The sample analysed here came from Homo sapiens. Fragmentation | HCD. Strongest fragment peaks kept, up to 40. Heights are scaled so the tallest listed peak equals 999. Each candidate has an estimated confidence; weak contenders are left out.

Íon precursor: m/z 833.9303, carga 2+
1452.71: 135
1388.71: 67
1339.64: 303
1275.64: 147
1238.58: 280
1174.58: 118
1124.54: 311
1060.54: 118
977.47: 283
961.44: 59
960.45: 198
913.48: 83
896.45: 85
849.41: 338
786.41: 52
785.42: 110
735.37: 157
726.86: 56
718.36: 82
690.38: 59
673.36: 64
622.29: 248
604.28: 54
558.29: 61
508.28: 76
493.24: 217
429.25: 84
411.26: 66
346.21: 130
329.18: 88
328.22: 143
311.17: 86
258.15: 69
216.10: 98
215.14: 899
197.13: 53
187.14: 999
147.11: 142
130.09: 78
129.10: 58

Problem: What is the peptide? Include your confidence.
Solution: TILTNFQNLEM(ox)AQK (secure)

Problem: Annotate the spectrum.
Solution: 147.11: y1; 346.21: y3; 493.24: y4; 622.29: y5; 735.37: y6; 849.41: y7; 977.47: y8; 1124.54: y9; 1238.58: y10; 1339.64: y11; 1452.71: y12; 726.86: y12++; 215.14: b2; 328.22: b3; 690.38: b6; 129.10: y1-H2O; 130.09: y1-NH3; 258.15: y2-NH3; 329.18: y3-NH3; 558.29: y5-CH4SO; 604.28: y5-H2O; 785.42: y7-CH4SO; 913.48: y8-CH4SO; 960.45: y8-NH3; 1060.54: y9-CH4SO; 1174.58: y10-CH4SO; 1275.64: y11-CH4SO; 197.13: b2-H2O; 411.26: b4-H2O; 673.36: b6-NH3; 187.14: a2; 216.10: TN internal

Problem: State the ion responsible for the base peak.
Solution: m/z: 187.14 | Ion: a2 | Description: the first 2 residues (TI), charge 1+, minus CO

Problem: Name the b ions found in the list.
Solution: b2, b3 and b6.

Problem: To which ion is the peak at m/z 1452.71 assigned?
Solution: The ion observed at m/z 1452.71 is y12. It represents the last 12 residues (LTNFQNLEMAQK), charge 1+.

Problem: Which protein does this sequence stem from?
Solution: Serpin A12 (SERPINA12, Q8IW75), residues 162 to 175.